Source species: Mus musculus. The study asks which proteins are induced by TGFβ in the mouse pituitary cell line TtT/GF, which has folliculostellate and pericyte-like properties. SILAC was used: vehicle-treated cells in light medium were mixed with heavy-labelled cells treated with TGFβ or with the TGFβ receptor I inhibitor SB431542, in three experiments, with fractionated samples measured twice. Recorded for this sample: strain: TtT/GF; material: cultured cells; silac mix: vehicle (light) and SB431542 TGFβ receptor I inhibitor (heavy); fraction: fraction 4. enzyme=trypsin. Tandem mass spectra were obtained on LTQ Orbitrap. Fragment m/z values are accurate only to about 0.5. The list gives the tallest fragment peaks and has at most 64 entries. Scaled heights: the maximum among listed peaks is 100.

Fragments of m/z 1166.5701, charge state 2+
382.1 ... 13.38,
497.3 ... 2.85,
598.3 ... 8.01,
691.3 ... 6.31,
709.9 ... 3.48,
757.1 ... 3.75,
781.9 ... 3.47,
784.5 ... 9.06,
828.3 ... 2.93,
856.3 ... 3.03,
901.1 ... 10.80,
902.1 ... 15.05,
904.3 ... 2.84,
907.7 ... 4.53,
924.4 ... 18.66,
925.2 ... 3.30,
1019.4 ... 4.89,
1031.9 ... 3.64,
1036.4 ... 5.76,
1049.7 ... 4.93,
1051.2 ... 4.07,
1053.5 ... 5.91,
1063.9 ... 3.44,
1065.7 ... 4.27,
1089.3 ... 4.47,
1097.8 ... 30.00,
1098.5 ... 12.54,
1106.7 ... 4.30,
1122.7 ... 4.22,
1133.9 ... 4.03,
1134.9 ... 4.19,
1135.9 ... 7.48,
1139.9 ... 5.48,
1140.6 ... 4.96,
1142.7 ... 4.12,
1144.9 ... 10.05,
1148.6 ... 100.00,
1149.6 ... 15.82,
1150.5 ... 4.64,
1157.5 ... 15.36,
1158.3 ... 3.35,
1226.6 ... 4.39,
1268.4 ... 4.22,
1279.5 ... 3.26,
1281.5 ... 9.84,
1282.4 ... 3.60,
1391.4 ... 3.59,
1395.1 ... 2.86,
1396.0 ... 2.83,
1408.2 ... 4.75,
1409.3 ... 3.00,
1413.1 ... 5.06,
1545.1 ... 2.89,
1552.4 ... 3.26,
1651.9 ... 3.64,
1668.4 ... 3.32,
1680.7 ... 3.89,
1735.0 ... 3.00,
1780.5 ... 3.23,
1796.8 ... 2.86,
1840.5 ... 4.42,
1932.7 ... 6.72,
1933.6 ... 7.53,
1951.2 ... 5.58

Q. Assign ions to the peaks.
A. 382.1 y3, 497.3 y4, 598.3 y5, 924.4 y8, 1053.5 y9, 1281.5 y11, 1049.7 y19++, 1097.8 y20++, 1279.5 b12, 1148.6 b11-H2O or y10-H2O, 1157.5 parent-H2O++, 925.2 y8 13C, 1282.4 y11 13C

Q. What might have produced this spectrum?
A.
1) HPSAVTAC[Carbamidomethyl]NLDLENLVTDSNR[Label:13C(6)] (99%)

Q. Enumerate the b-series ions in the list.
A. b12.

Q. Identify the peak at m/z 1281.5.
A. The signal at m/z 1281.5 corresponds to y11, namely the last 11 residues (DLENLVTDSNR), charge 1+.

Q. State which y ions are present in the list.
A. y3, y4, y5, y8, y9, y11, y19 and y20.

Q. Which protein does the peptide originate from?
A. Coatomer subunit gamma-1 (Copg1, Q9QZE5), residues 318 to 338.